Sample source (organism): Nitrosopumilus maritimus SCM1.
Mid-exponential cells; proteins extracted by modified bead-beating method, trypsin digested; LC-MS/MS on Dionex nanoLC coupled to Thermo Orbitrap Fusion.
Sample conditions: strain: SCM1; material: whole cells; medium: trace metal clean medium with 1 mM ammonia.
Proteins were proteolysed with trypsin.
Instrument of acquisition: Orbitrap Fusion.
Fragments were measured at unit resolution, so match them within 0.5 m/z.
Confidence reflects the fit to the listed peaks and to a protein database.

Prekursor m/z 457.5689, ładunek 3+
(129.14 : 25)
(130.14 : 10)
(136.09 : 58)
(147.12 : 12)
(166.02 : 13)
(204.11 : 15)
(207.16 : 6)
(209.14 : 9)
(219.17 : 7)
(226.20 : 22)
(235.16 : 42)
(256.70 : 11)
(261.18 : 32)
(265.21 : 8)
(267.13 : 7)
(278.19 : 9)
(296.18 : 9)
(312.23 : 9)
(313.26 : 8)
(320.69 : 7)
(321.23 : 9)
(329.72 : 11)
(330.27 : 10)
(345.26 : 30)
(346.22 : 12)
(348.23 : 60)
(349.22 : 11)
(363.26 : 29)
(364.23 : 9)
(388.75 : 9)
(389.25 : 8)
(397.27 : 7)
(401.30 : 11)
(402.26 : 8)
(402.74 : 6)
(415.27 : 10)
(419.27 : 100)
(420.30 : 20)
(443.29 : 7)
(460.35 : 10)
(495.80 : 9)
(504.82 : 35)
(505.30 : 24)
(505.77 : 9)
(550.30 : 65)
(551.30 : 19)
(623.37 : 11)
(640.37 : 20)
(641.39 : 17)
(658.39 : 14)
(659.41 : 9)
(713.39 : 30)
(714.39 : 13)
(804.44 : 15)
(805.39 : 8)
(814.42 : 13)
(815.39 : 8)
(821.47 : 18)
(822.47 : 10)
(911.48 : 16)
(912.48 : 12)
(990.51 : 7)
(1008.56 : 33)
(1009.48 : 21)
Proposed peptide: KPHPPTYMASGGK
Confidence in the match: 99%
Modifications: none
Chemical formula: C61H95N17O17S
Explained intensity: 71%
Bonds covered: 11 of 12
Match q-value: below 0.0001
Source protein: Luciferase family protein (Nmar_1109, A9A4M7)
Precursor neutral mass: 1369.685 Da
Order taken from the database: K1-P2
Peak annotations: y1+ = 147.12 | y2+ = 204.11 | y3+ = 261.18 | y4+ = 348.23 | y5+ = 419.27 | y6+ = 550.30 | y7+ = 713.39 | y8+ = 814.42 | y9+ = 911.48 | y10+ = 1008.56 | y10++ = 504.82 | b2+ = 226.20 | b3+ = 363.26 | b4+ = 460.35 | b6+ = 658.39 | b6++ = 329.72 | b7+ = 821.47 | y1-H2O+ = 129.14 | y10-H2O+ = 990.51 | y10-H2O++ = 495.80 | b2-NH3+ = 209.14 | b3-H2O+ = 345.26 | b4-NH3+ = 443.29 | b6-H2O+ = 640.37 | b6-H2O++ = 320.69 | Y immonium = 136.09 | b3+ M+1 = 364.23 | y5+ M+1 = 420.30 | y6+ M+1 = 551.30 | y7+ M+1 = 714.39 | y8+ M+1 = 815.39 | b7+ M+1 = 822.47 | y9+ M+1 = 912.48 | y10+ M+1 = 1009.48